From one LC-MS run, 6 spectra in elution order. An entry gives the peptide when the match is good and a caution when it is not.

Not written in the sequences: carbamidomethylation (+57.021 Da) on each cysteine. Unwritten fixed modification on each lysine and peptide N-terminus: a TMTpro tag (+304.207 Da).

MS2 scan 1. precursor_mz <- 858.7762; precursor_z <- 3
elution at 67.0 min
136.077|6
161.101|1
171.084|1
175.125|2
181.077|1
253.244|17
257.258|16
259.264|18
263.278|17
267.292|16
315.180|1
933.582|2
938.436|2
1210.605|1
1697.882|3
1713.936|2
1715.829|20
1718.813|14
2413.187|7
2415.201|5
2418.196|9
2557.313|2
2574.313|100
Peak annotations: {"y6+": 933.582, "b6+": 938.436, "p+": 2574.313}
Candidate sequences:
- DSSESQLASTESDKPTAGR (60%)
Observed mass: 2573.307 Da

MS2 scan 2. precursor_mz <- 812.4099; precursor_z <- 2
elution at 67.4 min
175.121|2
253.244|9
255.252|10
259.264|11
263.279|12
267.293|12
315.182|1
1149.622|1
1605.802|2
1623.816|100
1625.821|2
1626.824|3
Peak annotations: {"y1+": 175.121, "y3-H2O+": 315.182, "p+": 1623.816}
Candidate sequences:
- NVESGEEELASR (60%)
Observed mass: 1622.805 Da

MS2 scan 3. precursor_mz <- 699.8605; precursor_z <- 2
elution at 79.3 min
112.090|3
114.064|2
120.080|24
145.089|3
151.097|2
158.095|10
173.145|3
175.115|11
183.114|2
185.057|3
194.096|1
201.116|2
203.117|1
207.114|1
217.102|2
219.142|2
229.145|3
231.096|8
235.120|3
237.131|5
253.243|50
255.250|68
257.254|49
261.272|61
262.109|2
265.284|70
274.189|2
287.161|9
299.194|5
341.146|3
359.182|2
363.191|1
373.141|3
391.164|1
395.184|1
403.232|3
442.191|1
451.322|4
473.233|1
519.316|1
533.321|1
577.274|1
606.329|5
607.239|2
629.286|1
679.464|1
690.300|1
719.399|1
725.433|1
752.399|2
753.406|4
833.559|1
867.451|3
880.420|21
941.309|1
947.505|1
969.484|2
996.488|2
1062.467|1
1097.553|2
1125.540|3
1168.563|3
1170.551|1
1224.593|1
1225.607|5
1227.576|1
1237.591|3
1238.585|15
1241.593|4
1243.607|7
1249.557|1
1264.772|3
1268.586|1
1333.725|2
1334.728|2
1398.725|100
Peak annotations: {"imm. F": 120.080, "y1-NH3+": 158.095, "y2+": 274.189, "y3+": 403.232, "b2+": 519.316, "y5-NH3+": 629.286, "b4+": 753.406, "b5+": 867.451, "y7+": 880.420, "b6+": 996.488, "b7+": 1125.540, "b8+": 1224.593, "p+": 1398.725}
Candidate sequences:
- VDSFNEEVR (90%)
Formula: C54[13C]7H96N14[15N]2O21
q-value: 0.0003
Observed mass: 1397.706 Da

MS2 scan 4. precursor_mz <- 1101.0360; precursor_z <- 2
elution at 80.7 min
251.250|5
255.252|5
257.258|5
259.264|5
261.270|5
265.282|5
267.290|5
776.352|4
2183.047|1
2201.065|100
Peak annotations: {"y7+": 776.352, "p+": 2201.065}
Candidate sequences:
- GTQTYGVLEGDPSESNSR (60%)
Observed mass: 2200.057 Da

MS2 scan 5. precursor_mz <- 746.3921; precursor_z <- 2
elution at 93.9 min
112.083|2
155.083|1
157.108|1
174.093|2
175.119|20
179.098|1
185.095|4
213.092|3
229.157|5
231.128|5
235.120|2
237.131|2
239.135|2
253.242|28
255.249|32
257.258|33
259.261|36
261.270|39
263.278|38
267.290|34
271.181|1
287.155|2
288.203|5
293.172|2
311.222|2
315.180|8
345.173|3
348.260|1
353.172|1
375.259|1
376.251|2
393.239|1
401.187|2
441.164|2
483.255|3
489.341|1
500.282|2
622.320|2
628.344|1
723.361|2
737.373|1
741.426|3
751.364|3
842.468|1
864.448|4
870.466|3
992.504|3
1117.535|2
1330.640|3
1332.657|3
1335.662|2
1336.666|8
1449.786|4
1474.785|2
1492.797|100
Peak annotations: {"y1-H2O+": 157.108, "y1+": 175.119, "y2+": 288.203, "a1+": 348.260, "b1+": 376.251, "y4-NH3+": 483.255, "y4+": 500.282, "b3+": 622.320, "y5+": 628.344, "y6+": 741.426, "b4+": 751.364, "b5+": 864.448, "y7+": 870.466, "b6+": 992.504}
Candidate sequences:
- AMDEIQPDLR (90%)
Formula: C57[13C]7H107N15[15N]2O21S
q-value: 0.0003
Observed mass: 1490.770 Da

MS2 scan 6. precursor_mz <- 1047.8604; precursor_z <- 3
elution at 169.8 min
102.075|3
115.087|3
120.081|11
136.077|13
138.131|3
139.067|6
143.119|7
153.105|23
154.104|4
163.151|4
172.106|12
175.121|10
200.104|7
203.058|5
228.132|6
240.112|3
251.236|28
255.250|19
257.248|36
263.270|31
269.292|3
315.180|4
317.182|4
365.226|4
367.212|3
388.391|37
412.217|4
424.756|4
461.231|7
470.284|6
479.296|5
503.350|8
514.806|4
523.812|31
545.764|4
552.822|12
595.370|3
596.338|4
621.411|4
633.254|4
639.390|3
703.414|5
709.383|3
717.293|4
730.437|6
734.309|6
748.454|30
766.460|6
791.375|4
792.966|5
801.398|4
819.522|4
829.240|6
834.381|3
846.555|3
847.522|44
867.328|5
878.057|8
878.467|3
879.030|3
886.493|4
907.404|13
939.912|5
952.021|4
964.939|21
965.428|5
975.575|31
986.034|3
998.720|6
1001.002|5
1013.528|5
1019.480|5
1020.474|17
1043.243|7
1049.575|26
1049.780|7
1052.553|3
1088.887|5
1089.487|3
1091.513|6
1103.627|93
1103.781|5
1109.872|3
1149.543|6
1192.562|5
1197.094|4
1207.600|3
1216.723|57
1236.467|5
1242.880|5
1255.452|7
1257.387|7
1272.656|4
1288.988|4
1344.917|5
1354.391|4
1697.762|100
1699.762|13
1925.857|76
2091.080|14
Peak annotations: {"imm. F": 120.081, "imm. Y": 136.077, "internal QA-CO": 172.106, "y1+": 175.121, "internal QA": 200.104, "internal VQ": 228.132, "b2+": 503.350, "internal PMPCF": 633.254, "b5-H2O+": 730.437, "b5+": 748.454, "a6+": 819.522, "b6+": 847.522, "y7+": 907.404, "b7+": 975.575, "y8+": 1020.474, "y9+": 1091.513, "b9+": 1103.627, "y10+": 1192.562, "b10+": 1216.723, "y14+": 1697.762, "y16+": 1925.857}
Candidate sequences:
- VVSTGVQAGIPMPCFTTALSFYDGYR (90%)
Formula: C136[13C]7H218N32[15N]2O41S2
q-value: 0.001
Observed mass: 3140.559 Da

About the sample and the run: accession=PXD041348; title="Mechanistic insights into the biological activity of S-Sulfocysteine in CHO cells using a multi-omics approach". Source organism: Cricetulus griseus. The study examines how S-sulfocysteine, a cysteine derivative used in feeds, is taken up and metabolized by antibody-producing CHO-K1 GS cells during a fed-batch process. Cells fed cysteine or S-sulfocysteine were sampled over culture days for metabolomics and TMT-based proteomics. These runs are high-pH fractions of one TMT-multiplexed day-10 proteome sample. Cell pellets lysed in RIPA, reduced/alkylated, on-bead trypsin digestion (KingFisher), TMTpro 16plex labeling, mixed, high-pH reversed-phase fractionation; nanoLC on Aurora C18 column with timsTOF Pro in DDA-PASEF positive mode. The enzyme used for digestion was trypsin. The instrument was timsTOF Pro.